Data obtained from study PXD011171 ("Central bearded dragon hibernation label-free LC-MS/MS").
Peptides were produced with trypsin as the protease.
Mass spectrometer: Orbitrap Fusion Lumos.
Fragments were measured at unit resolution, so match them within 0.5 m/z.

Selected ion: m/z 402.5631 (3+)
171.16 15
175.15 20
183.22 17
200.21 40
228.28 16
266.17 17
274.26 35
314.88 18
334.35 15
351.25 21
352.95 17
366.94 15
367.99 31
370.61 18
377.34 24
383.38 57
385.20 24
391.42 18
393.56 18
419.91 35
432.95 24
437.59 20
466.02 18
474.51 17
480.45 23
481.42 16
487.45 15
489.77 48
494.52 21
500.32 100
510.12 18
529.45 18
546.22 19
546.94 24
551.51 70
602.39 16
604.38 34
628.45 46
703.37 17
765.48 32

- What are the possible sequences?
  NLNVHKPEVR - very high, 99%

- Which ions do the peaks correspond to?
  y(1)+ (175.15), a(2)+ (200.21), b(2)+ (228.28), y(2)+ (274.26), y(5)++ (314.88), y(6)++ (383.38), y(7)++ (432.95), y(8)++ (489.77), y(4)+ (500.32), y(9)++ (546.22), y(5)+ (628.45), y(6)+ (765.48)

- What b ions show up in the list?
  b2.

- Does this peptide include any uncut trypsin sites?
  Missed sites: 0.